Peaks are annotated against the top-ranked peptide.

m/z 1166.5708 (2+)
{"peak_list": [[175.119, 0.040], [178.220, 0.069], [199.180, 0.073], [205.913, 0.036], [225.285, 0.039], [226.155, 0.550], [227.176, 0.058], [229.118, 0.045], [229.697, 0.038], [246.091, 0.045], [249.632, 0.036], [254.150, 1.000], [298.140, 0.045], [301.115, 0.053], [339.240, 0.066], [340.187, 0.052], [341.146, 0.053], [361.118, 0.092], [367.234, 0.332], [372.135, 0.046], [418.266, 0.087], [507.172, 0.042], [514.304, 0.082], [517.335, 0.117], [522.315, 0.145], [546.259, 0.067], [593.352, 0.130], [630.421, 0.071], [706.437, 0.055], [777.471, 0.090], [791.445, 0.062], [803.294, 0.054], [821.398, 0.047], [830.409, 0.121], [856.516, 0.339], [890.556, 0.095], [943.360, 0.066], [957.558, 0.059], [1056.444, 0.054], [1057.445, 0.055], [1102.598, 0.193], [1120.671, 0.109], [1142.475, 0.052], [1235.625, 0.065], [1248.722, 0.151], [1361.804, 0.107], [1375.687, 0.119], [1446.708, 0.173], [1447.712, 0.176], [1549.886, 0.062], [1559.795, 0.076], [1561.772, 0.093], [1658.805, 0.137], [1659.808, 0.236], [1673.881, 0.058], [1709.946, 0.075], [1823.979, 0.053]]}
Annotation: 418.266 = y4, 517.335 = y5, 630.421 = y6, 856.516 = y8, 957.558 = y9, 1375.687 = y13, 1658.805 = y16, 254.150 = b2, 367.234 = b3, 514.304 = b4, 821.398 = y16-NH3^2, 226.155 = a2, 339.240 = a3, 199.180 = int(II-CO), 227.176 = int(II), 340.187 = int(PEI), 341.146 = int(PGEG), 1659.808 = y16 isotope
Likeliest peptide: [+26.0157]-NIIFC[+57.0215]PGEGSNC[+57.0215]TPEIVGTIK
Probability correct: 85%
Modified residues: an acetaldehyde adduct on the N-terminus, carbamidomethylation on C5 and carbamidomethylation on C12
Precursor error: +1.3 ppm
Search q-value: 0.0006
From protein: PKD domain containing protein (Fjoh_0603, A5FMD3)
Residues: 583-603
Residues whose order the peaks leave open: N1-I2, P6-E8, G9-C12, P14-E15, G18-K21

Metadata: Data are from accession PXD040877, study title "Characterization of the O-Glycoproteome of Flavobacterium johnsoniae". Sample: Flavobacterium johnsoniae UW101. Recorded for this sample: strain: UW101; extract: SDS-PAGE gel bands, trypsin digest. For digestion, trypsin was used. Instrument = Orbitrap Fusion Lumos.